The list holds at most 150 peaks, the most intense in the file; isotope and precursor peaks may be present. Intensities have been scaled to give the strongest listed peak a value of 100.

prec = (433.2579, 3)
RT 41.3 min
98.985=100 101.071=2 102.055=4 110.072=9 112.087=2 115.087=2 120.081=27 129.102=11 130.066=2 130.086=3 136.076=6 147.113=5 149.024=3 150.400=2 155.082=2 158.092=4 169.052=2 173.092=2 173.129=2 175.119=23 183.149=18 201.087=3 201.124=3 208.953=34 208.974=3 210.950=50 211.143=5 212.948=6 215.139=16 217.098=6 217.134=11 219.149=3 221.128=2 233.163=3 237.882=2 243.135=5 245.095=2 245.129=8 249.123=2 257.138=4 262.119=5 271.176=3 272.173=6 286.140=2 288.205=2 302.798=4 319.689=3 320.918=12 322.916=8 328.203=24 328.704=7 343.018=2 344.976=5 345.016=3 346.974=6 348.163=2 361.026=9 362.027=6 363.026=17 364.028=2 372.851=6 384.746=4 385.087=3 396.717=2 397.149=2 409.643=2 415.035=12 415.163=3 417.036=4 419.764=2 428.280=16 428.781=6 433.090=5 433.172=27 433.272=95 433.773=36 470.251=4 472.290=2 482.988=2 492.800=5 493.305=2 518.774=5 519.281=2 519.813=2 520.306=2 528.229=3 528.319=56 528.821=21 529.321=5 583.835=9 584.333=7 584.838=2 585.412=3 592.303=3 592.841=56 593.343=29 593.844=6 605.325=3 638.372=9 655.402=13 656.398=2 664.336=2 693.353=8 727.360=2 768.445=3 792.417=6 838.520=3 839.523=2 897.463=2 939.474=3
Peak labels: 175.119 (y1), 288.205 (y2), 585.412 (y5), 428.280 (y7^2), 492.800 (y8^2), 528.319 (y9^2), 592.841 (y10^2), 243.135 (b2), 158.092 (y1-NH3), 271.176 (y2-NH3), 838.520 (y7-NH3), 419.764 (y7-NH3^2), 519.813 (y9-NH3^2), 583.835 (y10-H2O^2), 215.139 (a2), 102.055 (immonium E), 112.087 (immonium R-NH3), 428.781 (y7^2 isotope), 493.305 (y8^2 isotope), 528.821 (y9^2 isotope), 529.321 (y9^2 2nd isotope), 584.333 (y10-H2O^2 isotope), 584.838 (y10-H2O^2 2nd isotope), 593.343 (y10^2 isotope), 593.844 (y10^2 2nd isotope), 839.523 (y7-NH3 isotope)
Match: IEAENRALILR, probability 0.99
PTMs: none
Formula: C56H100N18O17
Calculated monoisotopic mass: 1296.7514 Da
Precursor error: +0.4 ppm
Intensity explained: 28%
Bond coverage: 7 of 10
Protein: Plectin (Plec, Q9QXS1)
Position in protein: 2392-2402
Organism: Mus musculus
Measured neutral mass: 1296.752 Da
Stretches of unproven order: N5-R6, A7-I9

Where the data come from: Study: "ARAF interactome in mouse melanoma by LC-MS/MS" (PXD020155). The biological material was derived from Mus musculus. Experimental condition: strain: NRAS-mutated mouse melanoma cells; material: cultured melanoma cells; medium: HAM F-12 with 10% fetal bovine serum; extract: anti-ARAF immunoprecipitation, on-bead tryptic digest. Cleavage enzyme: trypsin. Acquisition details: instrument Q Exactive HF-X, fragmentation HCD.